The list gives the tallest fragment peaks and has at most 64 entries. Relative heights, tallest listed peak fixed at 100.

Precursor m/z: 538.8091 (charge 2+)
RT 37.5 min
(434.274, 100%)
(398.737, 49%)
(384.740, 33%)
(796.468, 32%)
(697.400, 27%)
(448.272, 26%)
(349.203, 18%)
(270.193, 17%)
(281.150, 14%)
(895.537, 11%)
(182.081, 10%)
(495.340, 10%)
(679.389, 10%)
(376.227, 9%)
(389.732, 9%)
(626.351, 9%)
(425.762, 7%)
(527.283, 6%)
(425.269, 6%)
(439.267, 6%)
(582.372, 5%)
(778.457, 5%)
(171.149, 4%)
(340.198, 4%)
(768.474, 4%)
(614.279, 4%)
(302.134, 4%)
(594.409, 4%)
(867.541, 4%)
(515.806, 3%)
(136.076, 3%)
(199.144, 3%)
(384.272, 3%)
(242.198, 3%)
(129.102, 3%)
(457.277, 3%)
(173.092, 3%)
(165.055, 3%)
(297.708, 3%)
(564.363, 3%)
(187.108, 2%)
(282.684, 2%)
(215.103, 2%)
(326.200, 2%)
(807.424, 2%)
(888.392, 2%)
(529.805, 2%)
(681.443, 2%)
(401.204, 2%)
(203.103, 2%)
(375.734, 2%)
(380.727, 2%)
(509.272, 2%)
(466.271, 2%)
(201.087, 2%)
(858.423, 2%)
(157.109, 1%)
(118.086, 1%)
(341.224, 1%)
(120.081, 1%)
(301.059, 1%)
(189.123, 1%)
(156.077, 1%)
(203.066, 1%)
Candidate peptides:
* RIPKSDVVY | 0.99
Modifications: none | Chemical formula: C49H81N13O14 | Mass error: +1.0 ppm | Bond coverage: 6 of 8 | Protein match: Alpha-1-acid glycoprotein 1 (ORM1, P02763) | Protein positions: 167-175
Peak annotations:
mz,ion
136.076,imm(Y)
171.149,internal VV-CO
182.081,y1
187.108,internal DV-CO
199.144,internal VV
203.066,internal SD
215.103,internal DV
242.198,a2
270.193,b2
281.150,y2
282.684,b5-H2O++
302.134,internal SDV
340.198,b6-H2O++
349.203,b6++
389.732,b7-H2O++
398.737,b7++
401.204,internal SDVV
439.267,b8-H2O++
448.272,b8++
495.340,b4
527.283,internal PKSDV
529.805,p-H2O++
564.363,b5-H2O
582.372,b5
626.351,internal PKSDVV
679.389,b6-H2O
697.400,b6
768.474,a7
778.457,b7-H2O
796.468,b7
807.424,y7
867.541,a8
895.537,b8

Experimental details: Sample: Homo sapiens. Enzyme: none (no digestion step). Precursors were fragmented using HCD; instrument: Orbitrap Fusion Lumos.